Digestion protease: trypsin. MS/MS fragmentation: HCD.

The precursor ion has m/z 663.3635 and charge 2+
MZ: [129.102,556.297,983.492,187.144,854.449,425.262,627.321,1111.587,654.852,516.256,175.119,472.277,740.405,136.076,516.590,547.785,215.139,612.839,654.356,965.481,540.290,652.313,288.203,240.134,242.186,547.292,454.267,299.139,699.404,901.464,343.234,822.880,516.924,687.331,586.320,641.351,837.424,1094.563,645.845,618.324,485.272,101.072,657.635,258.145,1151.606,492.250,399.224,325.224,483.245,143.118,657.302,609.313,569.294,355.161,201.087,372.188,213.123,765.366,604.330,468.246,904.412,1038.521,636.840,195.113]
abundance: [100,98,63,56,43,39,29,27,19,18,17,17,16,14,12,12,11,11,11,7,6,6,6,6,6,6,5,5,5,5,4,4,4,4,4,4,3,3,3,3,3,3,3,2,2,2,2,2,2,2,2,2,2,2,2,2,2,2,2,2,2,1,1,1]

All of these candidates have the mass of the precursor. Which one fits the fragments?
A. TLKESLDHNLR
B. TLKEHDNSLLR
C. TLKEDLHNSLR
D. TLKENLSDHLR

Chosen: D (TLKENLSDHLR).

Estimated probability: 99%
Annotation:
556.297,y9(2+)
983.492,y8
187.144,a2
854.449,y7
425.262,y3
627.321,y5
1111.587,y9
654.852,precursor-NH3(2+)
175.119,y1
472.277,b4
740.405,y6
547.785,y9-NH3(2+)
215.139,b2
612.839,y10(2+)
654.356,precursor-H2O(2+)
965.481,y8-H2O
540.290,y4
288.203,y2
240.134,int(KE-H2O)
242.186,int(LK)
547.292,y9-H2O(2+)
454.267,b4-H2O
699.404,b6
901.464,b8
343.234,b3
586.320,b5
837.424,y7-NH3
1094.563,y9-NH3
485.272,int(LKEN)
258.145,int(KE)
1151.606,b10
492.250,y8(2+)
325.224,b3-H2O
483.245,y8-H2O(2+)
609.313,y5-H2O
569.294,b5-NH3
372.188,int(KEN)
604.330,y10-NH3(2+)
1038.521,b9